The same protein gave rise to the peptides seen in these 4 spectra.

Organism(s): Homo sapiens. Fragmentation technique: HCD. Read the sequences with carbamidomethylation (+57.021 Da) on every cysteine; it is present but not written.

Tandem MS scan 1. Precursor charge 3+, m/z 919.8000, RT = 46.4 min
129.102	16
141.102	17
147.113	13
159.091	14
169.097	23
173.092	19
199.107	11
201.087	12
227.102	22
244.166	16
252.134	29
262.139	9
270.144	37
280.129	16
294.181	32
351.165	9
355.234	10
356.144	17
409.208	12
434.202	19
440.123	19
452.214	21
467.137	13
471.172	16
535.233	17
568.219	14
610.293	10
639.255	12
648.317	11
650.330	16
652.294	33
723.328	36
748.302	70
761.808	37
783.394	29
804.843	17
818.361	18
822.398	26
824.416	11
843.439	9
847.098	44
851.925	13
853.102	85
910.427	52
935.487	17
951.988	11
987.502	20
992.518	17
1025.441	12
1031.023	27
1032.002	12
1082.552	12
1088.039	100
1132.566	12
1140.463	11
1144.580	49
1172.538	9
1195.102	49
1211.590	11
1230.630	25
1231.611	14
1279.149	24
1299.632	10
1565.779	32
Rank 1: EAPATINSASLHPEKEFLVAGGEDFK
Estimated probability: 0.90
Assigned peaks: y1 at 147.113; y2 at 294.181; y3 at 409.208; y6 at 652.294; y7 at 723.328; y8 at 822.398; y9 at 935.487; y10 at 1082.552; y11 at 1211.590; y14 at 1565.779; y14 2+ at 783.394; y15 2+ at 851.925; y17 2+ at 951.988; y18 2+ at 987.502; y19 2+ at 1031.023; y20 2+ at 1088.039; y21 2+ at 1144.580; y22 2+ at 1195.102; y23 2+ at 1230.630; y24 2+ at 1279.149; y24 3+ at 853.102; b2 at 201.087; y1-H2O at 129.102; b3-H2O at 280.129; b4-H2O at 351.165; b5-H2O at 452.214; a2 at 173.092; a3 at 270.144; internal AP-CO at 141.102; internal AP at 169.097; internal PE-CO at 199.107; internal PE at 227.102

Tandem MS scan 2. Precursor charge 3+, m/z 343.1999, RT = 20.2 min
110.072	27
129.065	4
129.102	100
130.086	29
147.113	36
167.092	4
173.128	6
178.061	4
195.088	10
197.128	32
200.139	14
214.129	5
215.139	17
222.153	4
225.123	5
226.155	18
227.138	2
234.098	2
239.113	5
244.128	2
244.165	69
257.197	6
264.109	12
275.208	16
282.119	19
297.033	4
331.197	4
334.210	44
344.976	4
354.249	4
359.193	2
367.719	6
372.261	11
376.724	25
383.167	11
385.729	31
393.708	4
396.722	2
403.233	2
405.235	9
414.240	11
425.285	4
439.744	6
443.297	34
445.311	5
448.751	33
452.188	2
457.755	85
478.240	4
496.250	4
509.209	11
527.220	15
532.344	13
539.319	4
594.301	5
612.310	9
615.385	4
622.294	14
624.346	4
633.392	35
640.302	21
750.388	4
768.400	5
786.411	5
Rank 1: ISGHTSGIKK
Estimated probability: 0.99
Assigned peaks: y1 at 147.113; y2 at 275.208; y4 at 445.311; y5 at 532.344; y6 at 633.392; y7 2+ at 385.729; y8 2+ at 414.240; y9 2+ at 457.755; b5 at 496.250; b7 at 640.302; y1-H2O at 129.102; y1-NH3 at 130.086; y2-H2O at 257.197; y6-H2O at 615.385; y7-H2O 2+ at 376.724; y8-H2O 2+ at 405.235; y9-H2O 2+ at 448.751; b5-H2O at 478.240; b7-H2O at 622.294; a2 at 173.128; a7 at 612.310; internal GH-CO at 167.092; internal GH at 195.088; internal HT at 239.113; internal SGH-H2O at 264.109; internal SGH at 282.119; internal TSGI at 359.193; internal SGHT at 383.167; imm. H at 110.072

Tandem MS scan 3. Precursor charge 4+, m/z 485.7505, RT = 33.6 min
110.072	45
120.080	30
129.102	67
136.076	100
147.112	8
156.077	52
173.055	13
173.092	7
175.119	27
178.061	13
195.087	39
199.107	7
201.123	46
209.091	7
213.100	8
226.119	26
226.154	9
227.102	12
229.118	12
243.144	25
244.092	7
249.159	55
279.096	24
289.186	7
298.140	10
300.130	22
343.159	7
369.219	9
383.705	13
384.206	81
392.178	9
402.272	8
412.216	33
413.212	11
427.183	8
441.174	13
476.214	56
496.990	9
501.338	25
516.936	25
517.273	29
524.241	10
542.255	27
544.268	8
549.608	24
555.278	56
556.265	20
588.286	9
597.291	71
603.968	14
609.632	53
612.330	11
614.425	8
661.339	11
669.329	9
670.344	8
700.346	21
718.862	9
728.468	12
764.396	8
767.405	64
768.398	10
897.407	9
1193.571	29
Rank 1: IYDLNKPEAEPKEISGH
Estimated probability: 0.99
Assigned peaks: y1 at 156.077; y2 at 213.100; y3 at 300.130; y4 at 413.212; y5 at 542.255; y6 at 670.344; y7 at 767.405; y7 2+ at 384.206; y11 at 1193.571; y11 2+ at 597.291; y12 2+ at 661.339; y14 3+ at 516.936; y15 3+ at 555.278; y16 3+ at 609.632; b3 at 392.178; b13 2+ at 764.396; y2-H2O at 195.087; y5-H2O at 524.241; y11-H2O 2+ at 588.286; a2 at 249.159; internal PE-CO at 199.107; internal IS at 201.123; internal PE-H2O at 209.091; internal KP at 226.154; internal PE at 227.102; internal DL at 229.118; internal NK at 243.144; internal YD at 279.096; internal PEA at 298.140; internal DLN at 343.159; internal PEAE at 427.183; internal PKEISG at 612.330; imm. H at 110.072; imm. Y at 136.076; y14 3+ 13C at 517.273

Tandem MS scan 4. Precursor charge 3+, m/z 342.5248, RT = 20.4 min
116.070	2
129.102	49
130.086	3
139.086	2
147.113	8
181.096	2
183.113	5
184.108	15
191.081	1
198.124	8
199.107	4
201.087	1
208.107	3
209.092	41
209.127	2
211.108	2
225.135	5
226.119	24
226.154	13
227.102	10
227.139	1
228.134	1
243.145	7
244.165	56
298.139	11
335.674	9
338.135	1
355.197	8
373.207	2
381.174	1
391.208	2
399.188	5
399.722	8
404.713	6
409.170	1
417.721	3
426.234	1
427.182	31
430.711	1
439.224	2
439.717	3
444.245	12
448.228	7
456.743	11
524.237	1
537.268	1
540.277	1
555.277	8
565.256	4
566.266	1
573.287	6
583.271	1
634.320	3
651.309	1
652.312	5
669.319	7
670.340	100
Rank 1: LNKPEAEPK
Estimated probability: 0.99
Assigned peaks: y1 at 147.113; y2 at 244.165; y3 at 373.207; y4 at 444.245; y5 at 573.287; y6 at 670.340; y6 2+ at 335.674; y7 2+ at 399.722; y8 2+ at 456.743; b2 at 228.134; y1-H2O at 129.102; y1-NH3 at 130.086; y2-H2O at 226.154; y2-NH3 at 227.139; y3-H2O at 355.197; y4-H2O at 426.234; y5-H2O at 555.277; y7-NH3 2+ at 391.208; y8-NH3 2+ at 448.228; b2-NH3 at 211.108; internal PE-CO at 199.107; internal EA at 201.087; internal PE-H2O at 209.092; internal PE at 227.102; internal NK at 243.145; internal PEA at 298.139; internal PEAE at 427.182; internal PEAEP at 524.237

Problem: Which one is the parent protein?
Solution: Serine-threonine kinase receptor-associated protein (STRAP, Q9Y3F4).

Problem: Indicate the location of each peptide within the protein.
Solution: IYDLNKPEAEPKEISGH (126-142), LNKPEAEPK (129-137), ISGHTSGIKK (139-148), EAPATINSASLHPEKEFLVAGGEDFK (221-246).

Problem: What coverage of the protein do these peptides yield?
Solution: The coverage comes to 49 of 350 residues, or 14%.